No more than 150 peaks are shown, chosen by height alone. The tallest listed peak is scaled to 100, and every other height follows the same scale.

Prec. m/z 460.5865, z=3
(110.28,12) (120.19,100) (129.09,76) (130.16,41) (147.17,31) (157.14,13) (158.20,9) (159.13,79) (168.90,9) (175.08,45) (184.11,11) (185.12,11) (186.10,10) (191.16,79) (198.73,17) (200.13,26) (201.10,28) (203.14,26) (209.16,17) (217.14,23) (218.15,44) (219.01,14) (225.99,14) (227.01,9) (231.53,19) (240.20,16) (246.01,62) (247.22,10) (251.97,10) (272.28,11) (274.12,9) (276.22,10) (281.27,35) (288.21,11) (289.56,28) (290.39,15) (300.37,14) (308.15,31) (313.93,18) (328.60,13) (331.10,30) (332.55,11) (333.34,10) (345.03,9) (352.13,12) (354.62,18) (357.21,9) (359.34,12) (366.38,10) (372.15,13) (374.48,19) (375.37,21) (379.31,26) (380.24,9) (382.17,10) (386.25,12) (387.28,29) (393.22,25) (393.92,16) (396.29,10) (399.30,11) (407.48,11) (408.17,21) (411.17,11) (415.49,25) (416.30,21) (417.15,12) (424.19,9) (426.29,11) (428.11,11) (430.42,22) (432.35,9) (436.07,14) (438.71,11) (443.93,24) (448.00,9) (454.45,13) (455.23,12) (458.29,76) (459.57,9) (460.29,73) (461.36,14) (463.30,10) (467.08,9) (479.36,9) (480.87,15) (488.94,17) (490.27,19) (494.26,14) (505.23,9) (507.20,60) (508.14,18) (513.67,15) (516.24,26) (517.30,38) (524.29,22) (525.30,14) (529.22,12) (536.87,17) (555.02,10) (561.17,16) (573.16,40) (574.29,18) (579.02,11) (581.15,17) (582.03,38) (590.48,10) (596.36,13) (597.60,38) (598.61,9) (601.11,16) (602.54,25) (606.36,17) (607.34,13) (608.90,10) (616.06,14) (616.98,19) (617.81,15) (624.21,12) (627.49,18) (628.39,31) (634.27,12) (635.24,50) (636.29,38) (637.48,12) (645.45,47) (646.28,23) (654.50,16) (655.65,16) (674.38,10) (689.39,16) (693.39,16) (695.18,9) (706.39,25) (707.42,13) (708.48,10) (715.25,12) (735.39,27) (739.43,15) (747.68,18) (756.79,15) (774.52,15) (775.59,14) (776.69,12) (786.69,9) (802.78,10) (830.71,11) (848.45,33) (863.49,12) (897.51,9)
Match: VAHAQVEQWLAK (very high)
Mods: none; Formula: C63H98N18O17; Calculated mass: 1378.7357 Da; Explained intensity: 20%; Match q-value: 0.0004; Protein: Chaperone protein ClpB (clpB, B7L2I0); Organism: Methylorubrum extorquens
Ion assignments:
129.09,y1-H2O
147.17,y1
159.13,immonium W
218.15,y2
308.15,b3
331.10,y3
432.35,b8^2+
507.20,b5
508.14,b5 iso1
517.30,y4
536.87,y9^2+
582.03,b10^2+
606.36,b6
645.45,y5
646.28,y5 iso1
735.39,b7
774.52,y6
863.49,b8

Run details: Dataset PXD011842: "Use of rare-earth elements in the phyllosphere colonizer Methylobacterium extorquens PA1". Organism(s): Methylorubrum extorquens PA1. Sample conditions: strain: PA1; material: bacterial cells; setting: in planta (Arabidopsis thaliana phyllosphere). Digestion protease: trypsin. Spectra were recorded on Orbitrap Fusion using HCD fragmentation. Fragment tolerance: 0.5 m/z.